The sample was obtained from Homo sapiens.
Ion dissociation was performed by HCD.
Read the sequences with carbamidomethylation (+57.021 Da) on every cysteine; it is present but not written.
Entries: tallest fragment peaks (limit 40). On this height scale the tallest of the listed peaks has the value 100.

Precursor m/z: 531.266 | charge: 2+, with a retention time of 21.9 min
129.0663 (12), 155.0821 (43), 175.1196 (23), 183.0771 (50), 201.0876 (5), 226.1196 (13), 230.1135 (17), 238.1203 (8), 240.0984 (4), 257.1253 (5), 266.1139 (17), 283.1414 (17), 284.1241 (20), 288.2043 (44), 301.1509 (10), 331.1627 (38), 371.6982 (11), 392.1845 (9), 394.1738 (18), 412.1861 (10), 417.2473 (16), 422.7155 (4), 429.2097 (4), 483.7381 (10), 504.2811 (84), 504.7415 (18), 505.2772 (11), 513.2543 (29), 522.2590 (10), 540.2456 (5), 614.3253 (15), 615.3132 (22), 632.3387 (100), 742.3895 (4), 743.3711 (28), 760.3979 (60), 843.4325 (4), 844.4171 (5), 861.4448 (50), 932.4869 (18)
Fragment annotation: 175.12: y1+, 183.08: b2-H2O+, 201.09: b2+, 230.11: int. TQ, 257.13: int. QQ, 283.14: int. ATQ-H2O, 284.12: b3-H2O+, 288.20: y2+, 301.15: int. ATQ, 371.70: y6-H2O++, 412.19: b4-H2O+, 417.25: y3+, 422.72: y7-NH3++, 429.21: int. ATQQ, 504.28: y4+, 522.26: prec-H2O++, 540.25: b5-H2O+, 614.33: y5-H2O+, 615.31: y5-NH3+, 632.34: y5+, 742.39: y6-H2O+, 743.37: y6-NH3+, 760.40: y6+, 843.43: y7-H2O+, 844.42: y7-NH3+, 861.44: y7+, 932.49: y8+
Potential peptides:
* (+42.01)-SATQQSELR, 99%
PTMs: acetylation on the N-terminus
Neutral mass: 1060.517 Da